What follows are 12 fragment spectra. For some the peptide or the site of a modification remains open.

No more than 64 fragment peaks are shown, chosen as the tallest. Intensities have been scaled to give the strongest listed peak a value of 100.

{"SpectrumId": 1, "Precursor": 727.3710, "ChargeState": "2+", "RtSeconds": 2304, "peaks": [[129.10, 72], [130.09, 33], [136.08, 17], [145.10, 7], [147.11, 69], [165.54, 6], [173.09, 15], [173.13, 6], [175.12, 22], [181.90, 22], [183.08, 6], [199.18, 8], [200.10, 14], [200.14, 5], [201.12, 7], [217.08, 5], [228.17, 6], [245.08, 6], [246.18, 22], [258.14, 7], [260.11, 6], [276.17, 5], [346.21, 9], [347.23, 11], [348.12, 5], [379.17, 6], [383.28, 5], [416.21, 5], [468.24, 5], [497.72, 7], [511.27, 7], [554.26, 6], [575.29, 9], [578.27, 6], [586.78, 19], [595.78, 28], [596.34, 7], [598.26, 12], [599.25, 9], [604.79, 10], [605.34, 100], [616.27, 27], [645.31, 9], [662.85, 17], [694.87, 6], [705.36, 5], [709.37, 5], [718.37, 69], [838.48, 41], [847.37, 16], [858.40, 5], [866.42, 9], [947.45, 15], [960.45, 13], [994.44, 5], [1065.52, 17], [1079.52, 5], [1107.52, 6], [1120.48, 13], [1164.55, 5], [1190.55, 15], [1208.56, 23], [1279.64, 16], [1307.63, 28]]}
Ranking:
  EDSQRP[+15.9949]GAHLTVK	0.50
  EDSQRPGAH[+15.9949]LTVK	0.25
The doubt is over which residue is modified.
Assigned peaks, taking the likeliest candidate: 147.11: y1, 246.18: y2, 347.23: y3, 838.48: y8, 605.34: y11^2, 662.85: y12^2, 245.08: b2, 616.27: b5, 994.44: b9, 497.72: b9^2, 1107.52: b10, 554.26: b10^2, 1208.56: b11, 604.79: b11^2, 1307.63: b12, 129.10: y1-18, 130.09: y1-17, 228.17: y2-18, 596.34: y11-18^2, 598.26: b5-18, 1190.55: b11-18, 595.78: b11-18^2, 645.31: b12-18^2, 217.08: a2, 1079.52: a10, 1279.64: a12, 718.37: prec-18^2, 173.13: internal TV-28, 201.12: internal TV, 379.17: internal P[+15.9949]GAH

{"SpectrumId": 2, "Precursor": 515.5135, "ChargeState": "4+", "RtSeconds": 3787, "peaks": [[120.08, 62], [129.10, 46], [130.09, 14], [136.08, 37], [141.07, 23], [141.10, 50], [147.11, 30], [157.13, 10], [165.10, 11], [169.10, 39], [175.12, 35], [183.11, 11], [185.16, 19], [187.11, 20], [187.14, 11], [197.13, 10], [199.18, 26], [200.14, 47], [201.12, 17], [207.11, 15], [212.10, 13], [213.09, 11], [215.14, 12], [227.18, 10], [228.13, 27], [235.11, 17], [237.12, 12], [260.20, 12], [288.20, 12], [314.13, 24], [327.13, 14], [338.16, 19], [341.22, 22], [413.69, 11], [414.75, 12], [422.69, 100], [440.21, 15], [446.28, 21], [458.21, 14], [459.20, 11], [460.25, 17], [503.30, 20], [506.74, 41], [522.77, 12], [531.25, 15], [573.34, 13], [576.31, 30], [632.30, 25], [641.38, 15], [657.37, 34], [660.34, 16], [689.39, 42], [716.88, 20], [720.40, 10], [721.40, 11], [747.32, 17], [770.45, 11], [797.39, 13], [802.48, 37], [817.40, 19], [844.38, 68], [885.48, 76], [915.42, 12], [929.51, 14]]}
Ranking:
  KGFIGPGVDVPAPDMNTGER picked at isotope +2	0.45
Assigned peaks: 175.12: y1, 446.28: b4, 503.30: b5, 657.37: b7, 797.39: y16-18^2, 169.10: b2-17, 120.08: F immonium

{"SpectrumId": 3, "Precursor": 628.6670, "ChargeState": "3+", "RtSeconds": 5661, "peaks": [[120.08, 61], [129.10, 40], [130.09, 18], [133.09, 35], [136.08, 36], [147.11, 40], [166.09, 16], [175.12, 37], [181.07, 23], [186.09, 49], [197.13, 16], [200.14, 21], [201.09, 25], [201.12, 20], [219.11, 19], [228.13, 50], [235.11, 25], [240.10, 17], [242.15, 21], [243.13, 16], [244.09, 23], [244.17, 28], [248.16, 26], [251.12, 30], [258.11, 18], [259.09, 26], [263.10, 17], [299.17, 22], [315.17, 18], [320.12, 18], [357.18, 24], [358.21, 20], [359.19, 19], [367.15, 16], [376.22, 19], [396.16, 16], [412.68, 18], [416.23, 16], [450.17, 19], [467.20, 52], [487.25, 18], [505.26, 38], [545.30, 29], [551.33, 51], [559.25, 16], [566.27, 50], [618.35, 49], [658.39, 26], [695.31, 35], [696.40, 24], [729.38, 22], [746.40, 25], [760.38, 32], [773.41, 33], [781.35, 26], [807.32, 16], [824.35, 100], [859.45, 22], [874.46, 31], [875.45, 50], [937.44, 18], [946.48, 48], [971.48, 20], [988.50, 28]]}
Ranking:
  ANLQIDQINTDLNLE[+14.0157]R	0.85
Calculated monoisotopic mass: 1882.9749 Da
Cleavages seen: 9 of 15
Protein match: Myosin-9 (MYH9, P35579)
Assigned peaks: 175.12: y1, 545.30: y4, 658.39: y5, 773.41: y6, 874.46: y7, 988.50: y8, 729.38: y12^2, 186.09: b2, 299.17: b3, 971.48: y8-17

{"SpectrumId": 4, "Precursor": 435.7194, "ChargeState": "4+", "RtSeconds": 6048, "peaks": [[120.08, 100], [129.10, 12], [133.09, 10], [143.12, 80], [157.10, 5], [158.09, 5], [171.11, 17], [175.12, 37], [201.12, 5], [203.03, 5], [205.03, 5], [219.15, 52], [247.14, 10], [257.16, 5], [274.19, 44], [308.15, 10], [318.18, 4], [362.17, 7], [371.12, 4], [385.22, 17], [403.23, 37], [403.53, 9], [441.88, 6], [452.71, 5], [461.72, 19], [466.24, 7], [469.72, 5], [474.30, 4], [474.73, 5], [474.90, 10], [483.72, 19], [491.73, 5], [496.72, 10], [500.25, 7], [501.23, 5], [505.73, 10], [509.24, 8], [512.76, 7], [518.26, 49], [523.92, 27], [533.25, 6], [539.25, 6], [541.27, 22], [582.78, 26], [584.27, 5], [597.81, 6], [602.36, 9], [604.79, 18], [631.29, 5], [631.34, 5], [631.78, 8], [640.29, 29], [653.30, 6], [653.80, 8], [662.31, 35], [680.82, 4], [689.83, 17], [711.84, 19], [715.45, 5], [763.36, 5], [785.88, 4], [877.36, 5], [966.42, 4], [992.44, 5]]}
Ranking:
  AVFVDLEPTVIDEVR and a potassium ion in place of a proton (+37.956 Da), position not fixed by the fragments	0.90
Assigned peaks: 175.12: y1, 274.19: y2, 403.23: y3, 518.26: y4, 631.34: y5, 604.79: y10^2, 662.31: y11^2, 711.84: y12^2, 171.11: b2, 318.18: b3, 158.09: y1-17, 257.16: y2-17, 385.22: y3-18, 500.25: y4-18, 501.23: y4-17, 539.25: y9-18^2, 653.30: y11-18^2, 653.80: y11-17^2, 143.12: a2, 201.12: internal TV, 219.15: internal VF-28, 247.14: internal VF, 362.17: internal FVD, 120.08: F immonium

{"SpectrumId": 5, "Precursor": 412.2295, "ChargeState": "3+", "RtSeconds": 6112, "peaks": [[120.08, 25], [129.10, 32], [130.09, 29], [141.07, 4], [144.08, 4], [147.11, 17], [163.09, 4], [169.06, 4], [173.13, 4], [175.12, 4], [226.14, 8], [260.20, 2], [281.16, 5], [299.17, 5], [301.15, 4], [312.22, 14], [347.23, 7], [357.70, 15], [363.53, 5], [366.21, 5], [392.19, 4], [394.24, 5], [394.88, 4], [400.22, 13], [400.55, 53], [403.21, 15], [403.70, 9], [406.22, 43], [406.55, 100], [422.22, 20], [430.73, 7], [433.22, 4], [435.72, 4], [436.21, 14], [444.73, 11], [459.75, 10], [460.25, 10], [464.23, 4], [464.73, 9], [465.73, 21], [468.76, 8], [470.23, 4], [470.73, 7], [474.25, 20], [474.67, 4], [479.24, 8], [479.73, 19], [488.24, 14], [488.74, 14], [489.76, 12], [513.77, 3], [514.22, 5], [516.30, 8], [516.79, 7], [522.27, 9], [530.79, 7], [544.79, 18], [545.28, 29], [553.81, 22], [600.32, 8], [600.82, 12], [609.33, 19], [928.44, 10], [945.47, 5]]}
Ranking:
  QGLLPVLESLK plus a calcium ion in place of two protons (+37.947 Da), site not determined	0.90
Protein match: Apolipoprotein A-I (APOA1, P15497)
Assigned peaks: 147.11: y1, 260.20: y2, 347.23: y3, 514.22: y4, 468.76: y8^2, 553.81: y10^2, 299.17: b3, 129.10: y1-18, 130.09: y1-17, 403.21: y7-18^2, 403.70: y7-17^2, 459.75: y8-18^2, 460.25: y8-17^2, 516.30: y9-18^2, 516.79: y9-17^2, 169.06: b2-17, 281.16: b3-18, 394.24: b4-18, 406.22: prec-18^3, 406.55: prec-17^3

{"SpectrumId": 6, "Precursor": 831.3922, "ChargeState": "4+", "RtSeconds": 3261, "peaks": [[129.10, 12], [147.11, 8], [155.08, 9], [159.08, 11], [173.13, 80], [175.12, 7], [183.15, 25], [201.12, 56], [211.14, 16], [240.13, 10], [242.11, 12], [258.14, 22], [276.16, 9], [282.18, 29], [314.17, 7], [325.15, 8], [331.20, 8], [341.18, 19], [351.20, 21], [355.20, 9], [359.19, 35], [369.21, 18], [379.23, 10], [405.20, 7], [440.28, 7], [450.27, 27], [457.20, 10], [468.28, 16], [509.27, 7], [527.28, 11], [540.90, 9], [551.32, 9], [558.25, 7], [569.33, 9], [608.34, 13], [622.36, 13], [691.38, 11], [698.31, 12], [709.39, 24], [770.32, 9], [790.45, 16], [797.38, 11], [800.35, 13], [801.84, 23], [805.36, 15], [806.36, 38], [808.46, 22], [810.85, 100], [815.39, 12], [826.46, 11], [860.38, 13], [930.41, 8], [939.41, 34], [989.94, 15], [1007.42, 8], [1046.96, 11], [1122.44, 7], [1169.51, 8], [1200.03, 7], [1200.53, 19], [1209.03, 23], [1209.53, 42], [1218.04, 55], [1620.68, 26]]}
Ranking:
  TVGTPIASVPGSTNTGTVPGSEKDSDSME[+14.0157]TEEK	0.10
  TVGTPIASVPGSTNTGTVPGSEK[+14.0157]DSDSMETEEK	0.10
  TVGTPIASVPGSTNTGTVPGSE[+14.0157]KDSDSMETEEK	0.10
  TVGTPIASVPGSTNTGTVPGSEKDSD[+14.0157]SMETEEK	0.05
The doubt is over which residue is modified.
Assigned peaks, taking the likeliest candidate: 147.11: y1, 276.16: y2, 405.20: y3, 1200.53: y23^2, 201.12: b2, 258.14: b3, 359.19: b4, 569.33: b6, 826.46: b9, 129.10: y1-18, 240.13: b3-18, 341.18: b4-18, 551.32: b6-18, 622.36: b7-18, 709.39: b8-18, 808.46: b9-18, 173.13: a2, 331.20: a4, 242.11: internal PGS, 282.18: internal PIA, 355.20: internal VGTP, 369.21: internal GTPI, 457.20: internal PGSTN, 468.28: internal PIASV, 558.25: internal PGSTNT

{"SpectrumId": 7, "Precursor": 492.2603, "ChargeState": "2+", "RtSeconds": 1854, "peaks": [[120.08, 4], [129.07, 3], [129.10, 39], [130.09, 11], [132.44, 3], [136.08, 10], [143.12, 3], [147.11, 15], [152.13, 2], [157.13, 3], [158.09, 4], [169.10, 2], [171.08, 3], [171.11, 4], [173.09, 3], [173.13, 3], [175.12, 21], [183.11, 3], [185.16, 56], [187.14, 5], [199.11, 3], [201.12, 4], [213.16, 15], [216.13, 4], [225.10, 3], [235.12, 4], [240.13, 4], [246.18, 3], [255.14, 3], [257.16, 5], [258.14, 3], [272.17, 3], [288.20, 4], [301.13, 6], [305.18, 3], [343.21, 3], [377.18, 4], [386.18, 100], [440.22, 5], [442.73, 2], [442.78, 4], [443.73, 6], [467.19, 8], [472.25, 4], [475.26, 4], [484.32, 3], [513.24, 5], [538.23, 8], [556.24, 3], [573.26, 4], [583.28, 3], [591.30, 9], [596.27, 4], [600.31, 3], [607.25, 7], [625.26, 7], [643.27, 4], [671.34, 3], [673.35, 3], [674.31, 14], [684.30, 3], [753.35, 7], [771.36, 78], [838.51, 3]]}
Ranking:
  VLPTH[+15.9949]DASK	0.75
Assigned peaks: 147.11: y1, 305.18: y3, 573.26: y5, 674.31: y6, 771.36: y7, 386.18: y7^2, 442.73: y8^2, 213.16: b2, 129.10: y1-18, 130.09: y1-17, 216.13: y2-18, 556.24: y5-17, 753.35: y7-18, 377.18: y7-18^2, 185.16: a2, 171.11: internal PT-28, 199.11: internal PT, 467.19: internal PTH[+15.9949]D, 538.23: internal PTH[+15.9949]DA, 625.26: internal PTH[+15.9949]DAS

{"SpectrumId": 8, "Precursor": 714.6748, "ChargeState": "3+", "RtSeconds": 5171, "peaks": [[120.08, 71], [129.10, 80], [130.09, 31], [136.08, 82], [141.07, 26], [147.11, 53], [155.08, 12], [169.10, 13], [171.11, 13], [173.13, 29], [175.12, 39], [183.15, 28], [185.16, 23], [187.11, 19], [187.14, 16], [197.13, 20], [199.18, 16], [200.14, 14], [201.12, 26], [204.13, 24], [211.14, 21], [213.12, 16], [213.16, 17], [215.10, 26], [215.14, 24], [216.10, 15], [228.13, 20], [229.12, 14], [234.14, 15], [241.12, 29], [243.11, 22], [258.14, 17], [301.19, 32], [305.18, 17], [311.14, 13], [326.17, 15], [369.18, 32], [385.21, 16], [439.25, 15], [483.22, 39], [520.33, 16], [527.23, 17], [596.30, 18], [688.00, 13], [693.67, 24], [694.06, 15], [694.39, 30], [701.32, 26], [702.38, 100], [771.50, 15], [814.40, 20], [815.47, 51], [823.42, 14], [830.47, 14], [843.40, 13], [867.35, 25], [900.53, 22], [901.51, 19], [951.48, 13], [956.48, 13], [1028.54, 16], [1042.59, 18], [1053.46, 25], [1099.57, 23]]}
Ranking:
  QTTVSN[-17.0265]SQQAYQEAFEISK	0.15
  QTTVSNSQ[-17.0265]QAYQEAFEISK	0.10
  QTTVSNSQQ[-17.0265]AYQEAFEISK	0.10
  Q[-17.0265]TTVSNSQQAYQEAFEISK	0.05
The doubt is over which residue is modified.
Assigned peaks, taking the likeliest candidate: 147.11: y1, 234.14: y2, 823.42: y7, 951.48: y8, 129.10: y1-18, 130.09: y1-17, 120.08: F immonium, 136.08: Y immonium

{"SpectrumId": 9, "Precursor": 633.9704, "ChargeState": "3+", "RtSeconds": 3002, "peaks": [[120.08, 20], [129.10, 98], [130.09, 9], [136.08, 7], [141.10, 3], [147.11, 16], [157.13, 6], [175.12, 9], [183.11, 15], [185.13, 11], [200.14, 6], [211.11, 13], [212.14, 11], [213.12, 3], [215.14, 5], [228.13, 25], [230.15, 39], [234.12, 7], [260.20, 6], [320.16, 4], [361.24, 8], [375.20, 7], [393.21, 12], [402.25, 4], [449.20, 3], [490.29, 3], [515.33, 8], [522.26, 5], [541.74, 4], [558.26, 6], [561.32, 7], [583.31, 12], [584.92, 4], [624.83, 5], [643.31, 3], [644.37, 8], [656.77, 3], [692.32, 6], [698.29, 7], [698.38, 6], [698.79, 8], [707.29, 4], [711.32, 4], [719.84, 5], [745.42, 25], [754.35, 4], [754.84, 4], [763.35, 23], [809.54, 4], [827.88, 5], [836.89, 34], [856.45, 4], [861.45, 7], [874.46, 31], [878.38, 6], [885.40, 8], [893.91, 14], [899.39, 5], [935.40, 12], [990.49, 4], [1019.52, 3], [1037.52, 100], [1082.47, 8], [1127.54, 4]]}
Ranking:
  LNFSH[+15.9949]GTHEYHAETIK	0.85
Calculated monoisotopic mass: 1898.8911 Da
Cleavages seen: 14 of 15
Protein match: Pyruvate kinase PKM (PKM, P14618)
Assigned peaks: 147.11: y1, 260.20: y2, 361.24: y3, 490.29: y4, 561.32: y5, 698.38: y6, 861.45: y7, 990.49: y8, 1127.54: y9, 643.31: y11^2, 719.84: y12^2, 763.35: y13^2, 836.89: y14^2, 558.26: y14^3, 893.91: y15^2, 228.13: b2, 375.20: b3, 129.10: y1-18, 130.09: y1-17, 711.32: y12-17^2, 754.35: y13-18^2, 754.84: y13-17^2, 827.88: y14-18^2, 885.40: y15-17^2, 211.11: b2-17, 200.14: a2, 120.08: F immonium, 136.08: Y immonium

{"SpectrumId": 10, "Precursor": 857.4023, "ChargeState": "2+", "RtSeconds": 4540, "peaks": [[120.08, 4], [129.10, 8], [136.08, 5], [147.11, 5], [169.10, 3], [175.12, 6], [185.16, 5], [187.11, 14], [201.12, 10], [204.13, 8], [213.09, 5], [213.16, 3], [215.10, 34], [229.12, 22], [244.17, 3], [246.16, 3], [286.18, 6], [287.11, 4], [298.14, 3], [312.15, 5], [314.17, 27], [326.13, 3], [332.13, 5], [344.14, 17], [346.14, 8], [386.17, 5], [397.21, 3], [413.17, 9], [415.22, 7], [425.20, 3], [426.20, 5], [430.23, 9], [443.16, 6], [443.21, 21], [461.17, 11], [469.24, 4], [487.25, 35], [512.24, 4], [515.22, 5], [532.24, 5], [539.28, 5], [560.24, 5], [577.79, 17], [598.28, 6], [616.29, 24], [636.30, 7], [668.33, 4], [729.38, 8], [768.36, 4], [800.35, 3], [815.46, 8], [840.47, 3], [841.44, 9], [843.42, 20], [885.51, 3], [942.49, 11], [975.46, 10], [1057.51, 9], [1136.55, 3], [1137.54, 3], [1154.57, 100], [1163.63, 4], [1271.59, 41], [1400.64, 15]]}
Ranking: not identified

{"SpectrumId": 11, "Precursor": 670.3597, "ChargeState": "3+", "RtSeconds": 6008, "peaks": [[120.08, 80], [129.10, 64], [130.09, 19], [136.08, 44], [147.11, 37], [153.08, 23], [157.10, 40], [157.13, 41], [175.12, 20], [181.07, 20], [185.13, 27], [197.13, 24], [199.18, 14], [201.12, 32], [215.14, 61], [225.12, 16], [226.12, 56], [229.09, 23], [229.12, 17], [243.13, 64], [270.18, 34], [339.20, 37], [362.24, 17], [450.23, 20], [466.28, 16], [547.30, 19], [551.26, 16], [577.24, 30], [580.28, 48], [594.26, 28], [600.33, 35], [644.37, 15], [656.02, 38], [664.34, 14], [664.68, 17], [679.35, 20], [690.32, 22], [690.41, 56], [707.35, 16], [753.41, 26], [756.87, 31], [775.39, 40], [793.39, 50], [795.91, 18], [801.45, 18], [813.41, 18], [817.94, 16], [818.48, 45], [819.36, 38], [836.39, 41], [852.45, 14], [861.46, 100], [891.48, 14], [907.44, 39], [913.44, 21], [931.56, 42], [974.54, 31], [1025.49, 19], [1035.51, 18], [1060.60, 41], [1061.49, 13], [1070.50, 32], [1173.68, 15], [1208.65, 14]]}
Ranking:
  [+43.0058]-HGVQELEIELQSQLSKK	0.80
Assigned peaks: 147.11: y1, 362.24: y3, 690.41: y6, 818.48: y7, 931.56: y8, 466.28: y8^2, 1060.60: y9, 1173.68: y10, 181.07: b1, 594.26: b5, 707.35: b6, 836.39: b7, 129.10: y1-18, 130.09: y1-17, 801.45: y7-17, 577.24: b5-17, 690.32: b6-17, 819.36: b7-17, 1061.49: b9-17, 153.08: a1, 679.35: a6, 664.68: prec-17^3

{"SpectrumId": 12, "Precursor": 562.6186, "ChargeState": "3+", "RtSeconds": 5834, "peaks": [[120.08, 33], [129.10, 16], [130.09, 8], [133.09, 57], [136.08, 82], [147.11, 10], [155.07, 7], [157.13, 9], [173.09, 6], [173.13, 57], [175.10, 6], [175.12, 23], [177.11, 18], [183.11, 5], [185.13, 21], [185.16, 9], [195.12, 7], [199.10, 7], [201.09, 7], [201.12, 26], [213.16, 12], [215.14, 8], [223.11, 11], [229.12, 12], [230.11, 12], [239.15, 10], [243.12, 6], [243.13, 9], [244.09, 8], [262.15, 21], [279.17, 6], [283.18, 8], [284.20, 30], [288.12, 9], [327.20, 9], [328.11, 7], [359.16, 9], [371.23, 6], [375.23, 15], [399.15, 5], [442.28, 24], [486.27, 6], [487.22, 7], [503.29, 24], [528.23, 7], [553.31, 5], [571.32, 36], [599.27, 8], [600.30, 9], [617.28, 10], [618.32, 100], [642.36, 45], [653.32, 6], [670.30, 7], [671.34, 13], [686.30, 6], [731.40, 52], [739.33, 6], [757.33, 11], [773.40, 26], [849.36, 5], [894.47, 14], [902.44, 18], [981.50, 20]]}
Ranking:
  TQEQLALEMAELT[-18.0106]AR	0.85
Calculated monoisotopic mass: 1684.8454 Da
Cleavages seen: 11 of 14
Protein match: Moesin (MSN, P26038)
Assigned peaks: 175.12: y1, 442.28: y4, 571.32: y5, 642.36: y6, 773.40: y7, 902.44: y8, 230.11: b2, 359.16: b3, 487.22: b4, 600.30: b5, 671.34: b6, 553.31: y5-18, 653.32: b6-18

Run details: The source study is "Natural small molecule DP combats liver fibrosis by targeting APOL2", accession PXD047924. Organism of origin: Homo sapiens. LX-2 cells or lysates labeled with DP-PT probe (±DP competitor), UV 365 nm crosslinking, click chemistry with biotin-PEG4-azide, streptavidin pull-down, SDS-PAGE, in-gel digestion, nanoLC-MS/MS on Q Exactive Plus. The sample: strain: LX-2; material: hepatic stellate cell lysate (in vitro labeling); comparison: 10 µM DP-PT probe versus 10 µM DP-PT probe plus 50 µM DP. Proteolysis: trypsin. The data were collected using HCD fragmentation.